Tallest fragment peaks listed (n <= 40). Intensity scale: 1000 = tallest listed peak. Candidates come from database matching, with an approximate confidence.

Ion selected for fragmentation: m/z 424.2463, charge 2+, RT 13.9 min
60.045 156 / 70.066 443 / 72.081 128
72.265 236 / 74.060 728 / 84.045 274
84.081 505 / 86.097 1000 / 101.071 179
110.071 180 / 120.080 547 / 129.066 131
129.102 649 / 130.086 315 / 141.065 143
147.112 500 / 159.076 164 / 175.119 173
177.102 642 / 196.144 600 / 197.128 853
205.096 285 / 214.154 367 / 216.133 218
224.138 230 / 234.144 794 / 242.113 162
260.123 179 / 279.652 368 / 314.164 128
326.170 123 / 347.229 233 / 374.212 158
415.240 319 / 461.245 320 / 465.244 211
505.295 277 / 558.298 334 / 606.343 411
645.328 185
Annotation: y1 +K = 147.112 | y2 +S = 234.144 | y3 +L = 347.229 | y5 +GT = 505.295 | y6 +T = 606.343 | y1-H2O = 129.102 | y1-NH3 = 130.086 | y2-H2O = 216.133 | b2-H2O = 224.138 | b3-NH3 = 326.170 | a1 = 101.071 | a2 = 214.154 | precursor-H2O++ = 415.240 | internal TGT-H2O = 242.113 | internal TGT = 260.123 | imm. S = 60.045 | imm. T = 74.060 | imm. Q-NH3 = 84.045 | imm. K-NH3 = 84.081 | imm. L/I = 86.097
Peptide matches:
* QLTGTLSK (0.99)
Chemical formula: C36H66N10O13; Precursor mass error: -3.6 ppm; Cleavages seen: 5 of 7; From protein: Protein GrpE (grpE, A0A0K2GD65); Protein positions: 127-134; Taxon: Nitrospira moscoviensis; Order taken from the database: Q1-L2, G4-T5
Looks chimeric with: GFSPSAQR/2 at m/z 425.21, with y1 = 175.119 | b2 = 205.096 | y3 = 374.212 | y4 = 461.245 | y5 = 558.298 | y6 = 645.328

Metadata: Sample species: Nitrospira moscoviensis. Recorded for this sample: run type: fraction series; strain: M-1; genome: NZ_CP011801.1; material: cells; medium: NOB mineral salts medium with nitrite; setting: membrane bioreactor, steady state; extract: soluble protein fraction, high pH reversed-phase fractionated; fraction: high pH fraction 3. The digesting enzyme was trypsin. Source instrument: Q Exactive.